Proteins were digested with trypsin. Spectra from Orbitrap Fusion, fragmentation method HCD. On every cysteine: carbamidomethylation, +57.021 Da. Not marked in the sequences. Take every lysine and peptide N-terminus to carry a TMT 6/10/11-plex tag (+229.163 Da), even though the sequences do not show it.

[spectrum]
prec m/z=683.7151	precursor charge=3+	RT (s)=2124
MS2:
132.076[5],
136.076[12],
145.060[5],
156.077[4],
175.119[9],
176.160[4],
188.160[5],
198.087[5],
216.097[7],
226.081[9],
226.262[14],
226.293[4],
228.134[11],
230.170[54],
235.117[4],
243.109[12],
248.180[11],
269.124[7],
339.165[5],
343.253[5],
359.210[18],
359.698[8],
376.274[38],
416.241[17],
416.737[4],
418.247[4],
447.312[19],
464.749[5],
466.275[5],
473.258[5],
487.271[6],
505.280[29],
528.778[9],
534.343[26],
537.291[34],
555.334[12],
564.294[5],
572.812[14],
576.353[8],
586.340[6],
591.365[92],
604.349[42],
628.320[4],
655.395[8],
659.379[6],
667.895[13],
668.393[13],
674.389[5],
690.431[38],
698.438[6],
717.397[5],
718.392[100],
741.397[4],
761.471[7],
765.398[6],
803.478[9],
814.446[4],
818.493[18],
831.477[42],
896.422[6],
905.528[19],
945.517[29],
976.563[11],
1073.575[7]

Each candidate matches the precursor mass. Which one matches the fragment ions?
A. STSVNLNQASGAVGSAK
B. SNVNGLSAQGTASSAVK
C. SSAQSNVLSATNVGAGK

The answer is A. Tally of matched b and y ions: 16 for A, 2 for B and 1 for C.

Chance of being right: 99%
Matched peaks: 718.392 [b5], 591.365 [y4], 230.170 [intact tag], 604.349 [b4], 831.477 [b6], 690.431 [y5], 376.274 [y1], 505.280 [b3], 945.517 [b7], 534.343 [y3], 447.312 [y2], 905.528 [y8], 818.493 [y7], 243.109 [internal NQ], 976.563 [y9], 228.134 [internal NL], 803.478 [a6], 576.353 [a4], 1073.575 [b8], 216.097 [internal ASG], 761.471 [y6], 487.271 [b3-18], 586.340 [b4-18], 198.087 [internal ASG-18], 145.060 [internal SG], 814.446 [b6-17], 418.247 [b2]